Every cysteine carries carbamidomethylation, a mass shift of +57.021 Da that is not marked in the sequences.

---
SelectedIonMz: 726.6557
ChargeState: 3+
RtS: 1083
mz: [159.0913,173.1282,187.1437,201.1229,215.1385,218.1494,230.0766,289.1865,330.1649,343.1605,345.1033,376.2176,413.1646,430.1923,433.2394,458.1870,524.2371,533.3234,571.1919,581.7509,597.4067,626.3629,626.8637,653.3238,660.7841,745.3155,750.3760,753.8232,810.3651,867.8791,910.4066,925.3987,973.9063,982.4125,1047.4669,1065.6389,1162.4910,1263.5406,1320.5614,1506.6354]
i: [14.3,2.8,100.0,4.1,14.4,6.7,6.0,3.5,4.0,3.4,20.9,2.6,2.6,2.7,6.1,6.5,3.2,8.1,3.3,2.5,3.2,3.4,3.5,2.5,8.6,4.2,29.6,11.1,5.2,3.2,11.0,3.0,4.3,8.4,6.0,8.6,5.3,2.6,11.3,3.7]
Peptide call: TIDNDLWGTDHCPGYGSAAK (prob. 99%)
Modified residues: only the fixed ones | Molecular formula: C93H136N26O33S | Precursor error: -1.4 ppm | Protein's organism: Acetivibrio thermocellus | Order taken from the database: T1-I2, G14-Y15, A19-K20
Fragment annotation: 159.0913 (W immonium) | 187.1437 (a2) | 201.1229 (y2-NH3) | 215.1385 (b2) | 218.1494 (y2) | 230.0766 (int DN) | 289.1865 (y3) | 330.1649 (b3) | 343.1605 (int IDN) | 345.1033 (int DND) | 376.2176 (y4) | 433.2394 (y5) | 458.1870 (int IDND) | 524.2371 (y10++) | 581.7509 (y11++) | 653.3238 (y7) | 660.7841 (y13++) | 745.3155 (y14-NH3++) | 750.3760 (y8) | 753.8232 (y14++) | 810.3651 (y15++) | 867.8791 (y16++) | 910.4066 (y9) | 973.9063 (y18-NH3++) | 982.4125 (y18++) | 1047.4669 (y10) | 1162.4910 (y11) | 1263.5406 (y12) | 1320.5614 (y13) | 1506.6354 (y14)

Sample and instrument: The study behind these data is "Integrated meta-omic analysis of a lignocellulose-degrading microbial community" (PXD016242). The sample: organism: SEM1b microbial consortium (Ruminiclostridium thermocellum, Coprothermobacter proteolyticus, Methanothermobacter thermautotrophicus and others); material: cells from culture; medium: spruce cellulose medium; time: 18 h. Proteins were cut into peptides with trypsin. The fragmentation method was HCD, and the measurements were made on Q Exactive.